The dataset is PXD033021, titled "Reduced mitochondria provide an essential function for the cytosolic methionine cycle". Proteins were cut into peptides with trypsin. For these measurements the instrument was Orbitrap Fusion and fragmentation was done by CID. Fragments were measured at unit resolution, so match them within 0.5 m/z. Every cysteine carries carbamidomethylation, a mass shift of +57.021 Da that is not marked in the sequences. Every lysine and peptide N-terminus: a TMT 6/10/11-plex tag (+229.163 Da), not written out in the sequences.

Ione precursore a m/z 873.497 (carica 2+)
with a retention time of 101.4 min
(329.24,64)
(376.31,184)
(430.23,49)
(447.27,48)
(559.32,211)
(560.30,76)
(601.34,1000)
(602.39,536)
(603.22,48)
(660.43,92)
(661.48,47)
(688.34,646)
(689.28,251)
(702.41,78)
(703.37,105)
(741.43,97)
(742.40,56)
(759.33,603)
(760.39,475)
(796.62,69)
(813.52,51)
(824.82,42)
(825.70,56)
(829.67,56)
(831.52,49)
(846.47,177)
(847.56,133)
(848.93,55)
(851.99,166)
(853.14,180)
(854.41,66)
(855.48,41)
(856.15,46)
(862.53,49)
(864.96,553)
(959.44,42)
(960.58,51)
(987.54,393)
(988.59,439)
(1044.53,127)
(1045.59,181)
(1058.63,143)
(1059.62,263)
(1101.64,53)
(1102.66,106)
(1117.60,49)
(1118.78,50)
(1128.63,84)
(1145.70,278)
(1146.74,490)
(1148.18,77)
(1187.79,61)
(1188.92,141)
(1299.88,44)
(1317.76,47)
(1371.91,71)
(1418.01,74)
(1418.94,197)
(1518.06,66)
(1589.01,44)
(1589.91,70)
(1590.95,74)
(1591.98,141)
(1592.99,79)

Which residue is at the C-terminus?
It is lysine (K).

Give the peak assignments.
- y1 +K, 376.31
- y2 +A, 447.27
- y4 +PG, 601.34
- y5 +T, 702.41
- y6 +G, 759.33
- y8 +WI, 1058.63
- y9 +E, 1187.79
- b1 +V, 329.24
- b3 +TE, 559.32
- b4 +E, 688.34
- b6 +WI, 987.54
- b7 +G, 1044.53
- b8 +T, 1145.70
- y6-H2O, 741.43
- a4, 660.43
- a5, 846.47
- a6, 959.44
- a8, 1117.60
- p-H2O 2+, 864.96
- b3 M+1, 560.30
- b4 M+1, 689.28

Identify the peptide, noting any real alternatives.
VTEEWIGTPGAK, probability 0.99

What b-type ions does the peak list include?
b1, b3, b4, b6, b7 and b8.

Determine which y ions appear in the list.
y1, y2, y4, y5, y6, y8 and y9.

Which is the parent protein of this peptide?
Pre-mRNA-splicing factor ATP-dependent RNA helicase prp16 (PAPYR_6608, A0ABQ8UET9), residues 134 to 145.

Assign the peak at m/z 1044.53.
The identity of the m/z 1044.53 peak is b7: the first 7 residues (VTEEWIG), charge 1+.